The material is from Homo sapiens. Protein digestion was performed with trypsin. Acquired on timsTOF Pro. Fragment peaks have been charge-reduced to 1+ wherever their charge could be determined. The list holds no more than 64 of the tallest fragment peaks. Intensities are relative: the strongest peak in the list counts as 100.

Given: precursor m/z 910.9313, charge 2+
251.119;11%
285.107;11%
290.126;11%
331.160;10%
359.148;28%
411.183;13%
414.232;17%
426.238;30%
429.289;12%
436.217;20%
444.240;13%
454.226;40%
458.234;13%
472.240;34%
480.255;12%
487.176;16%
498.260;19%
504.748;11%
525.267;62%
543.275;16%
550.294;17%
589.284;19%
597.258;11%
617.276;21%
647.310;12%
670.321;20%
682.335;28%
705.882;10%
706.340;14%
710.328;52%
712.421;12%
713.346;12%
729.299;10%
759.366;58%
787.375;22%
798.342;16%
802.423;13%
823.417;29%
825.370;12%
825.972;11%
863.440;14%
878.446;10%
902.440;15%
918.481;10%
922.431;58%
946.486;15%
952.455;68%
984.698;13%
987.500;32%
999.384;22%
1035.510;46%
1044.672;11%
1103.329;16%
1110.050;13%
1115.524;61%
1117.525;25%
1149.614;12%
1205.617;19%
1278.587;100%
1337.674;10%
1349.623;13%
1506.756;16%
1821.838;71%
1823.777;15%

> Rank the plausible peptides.
EAGTLAYYEIC[Carbamidomethyl]DFLR - 0.99

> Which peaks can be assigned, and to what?
- 1278.587: y9
- 952.455: y7
- 525.267: b6-H2O
- 1115.524: y8
- 710.328: y5
- 454.226: b5-H2O
- 472.240: b5
- 823.417: y6
- 550.294: y4
- 543.275: b6
- 706.340: b7
- 1349.623: y10